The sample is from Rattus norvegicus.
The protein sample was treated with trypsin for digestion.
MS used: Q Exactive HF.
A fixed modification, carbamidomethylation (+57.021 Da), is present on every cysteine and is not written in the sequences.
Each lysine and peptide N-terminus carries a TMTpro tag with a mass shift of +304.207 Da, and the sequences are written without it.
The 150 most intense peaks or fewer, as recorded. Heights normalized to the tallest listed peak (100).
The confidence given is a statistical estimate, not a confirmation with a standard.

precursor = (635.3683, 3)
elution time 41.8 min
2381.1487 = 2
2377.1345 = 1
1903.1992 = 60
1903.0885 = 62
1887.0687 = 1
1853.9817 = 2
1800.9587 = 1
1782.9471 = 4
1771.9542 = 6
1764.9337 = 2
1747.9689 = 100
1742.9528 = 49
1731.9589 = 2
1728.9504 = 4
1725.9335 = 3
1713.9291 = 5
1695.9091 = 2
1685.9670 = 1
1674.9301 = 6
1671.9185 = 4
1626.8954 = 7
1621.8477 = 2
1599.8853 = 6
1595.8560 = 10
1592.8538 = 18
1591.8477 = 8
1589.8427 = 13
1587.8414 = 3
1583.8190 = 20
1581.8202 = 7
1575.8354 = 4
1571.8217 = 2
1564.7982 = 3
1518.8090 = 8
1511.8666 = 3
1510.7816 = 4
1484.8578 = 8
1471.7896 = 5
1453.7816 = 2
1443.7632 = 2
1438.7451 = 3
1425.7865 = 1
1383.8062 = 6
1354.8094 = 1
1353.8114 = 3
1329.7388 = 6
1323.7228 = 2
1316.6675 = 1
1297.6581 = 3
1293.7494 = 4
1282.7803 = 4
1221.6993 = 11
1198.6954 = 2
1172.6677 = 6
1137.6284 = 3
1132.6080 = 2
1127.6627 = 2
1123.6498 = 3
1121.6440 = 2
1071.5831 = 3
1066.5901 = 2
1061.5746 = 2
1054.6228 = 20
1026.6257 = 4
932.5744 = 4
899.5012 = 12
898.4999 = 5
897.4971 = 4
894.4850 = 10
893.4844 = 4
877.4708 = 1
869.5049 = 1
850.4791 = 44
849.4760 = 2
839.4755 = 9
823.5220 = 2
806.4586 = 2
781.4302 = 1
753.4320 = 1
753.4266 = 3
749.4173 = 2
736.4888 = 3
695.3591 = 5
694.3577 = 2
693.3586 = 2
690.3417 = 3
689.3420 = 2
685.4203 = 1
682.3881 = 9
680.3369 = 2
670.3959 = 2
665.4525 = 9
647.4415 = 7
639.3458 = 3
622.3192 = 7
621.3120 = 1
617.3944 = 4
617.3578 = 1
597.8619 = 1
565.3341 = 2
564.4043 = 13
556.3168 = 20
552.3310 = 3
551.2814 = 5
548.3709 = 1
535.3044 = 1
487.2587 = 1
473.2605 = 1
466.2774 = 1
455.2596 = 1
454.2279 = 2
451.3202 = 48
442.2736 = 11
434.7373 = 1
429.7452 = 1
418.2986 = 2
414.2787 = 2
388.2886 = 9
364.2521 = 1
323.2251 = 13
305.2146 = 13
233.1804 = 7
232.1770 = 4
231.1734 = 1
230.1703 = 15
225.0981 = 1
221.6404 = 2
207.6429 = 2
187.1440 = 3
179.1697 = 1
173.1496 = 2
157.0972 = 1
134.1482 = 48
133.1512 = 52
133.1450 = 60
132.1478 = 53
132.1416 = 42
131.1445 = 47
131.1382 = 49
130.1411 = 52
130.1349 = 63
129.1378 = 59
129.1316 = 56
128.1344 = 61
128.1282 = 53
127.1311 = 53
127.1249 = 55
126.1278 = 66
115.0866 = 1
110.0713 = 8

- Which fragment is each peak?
  126.1278 reporter, 127.1249 reporter, 127.1311 reporter, 128.1282 reporter, 128.1344 reporter, 129.1316 reporter, 129.1378 reporter, 130.1349 reporter, 130.1411 reporter, 131.1382 reporter, 131.1445 reporter, 132.1416 reporter, 132.1478 reporter, 133.1450 reporter, 133.1512 reporter, 134.1482 reporter, 305.2146 tag ion, 451.3202 y1+, 551.2814 b2+, 622.3192 b3+, 682.3881 y3+, 753.4266 y4+, 850.4791 y5+, 1026.6257 a4+, 1054.6228 b4+, 1282.7803 y6+, 1293.7494 b7+, 1353.8114 y7+, 1354.8094 y7+ iso1, 1425.7865 a8+, 1453.7816 b8+, 1484.8578 y8+

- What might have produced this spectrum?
  DMAKPAACK
ID confidence: 99%

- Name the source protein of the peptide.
  Regulating synaptic membrane exocytosis protein 1 (Rims1, Q9JIR4), residues 60 to 68.

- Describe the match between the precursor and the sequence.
  Calculated m/z 635.3686 implies an error of -0.5 ppm.

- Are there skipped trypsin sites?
  Count: 0.

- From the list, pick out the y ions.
  y1, y3, y4, y5, y6, y7 and y8.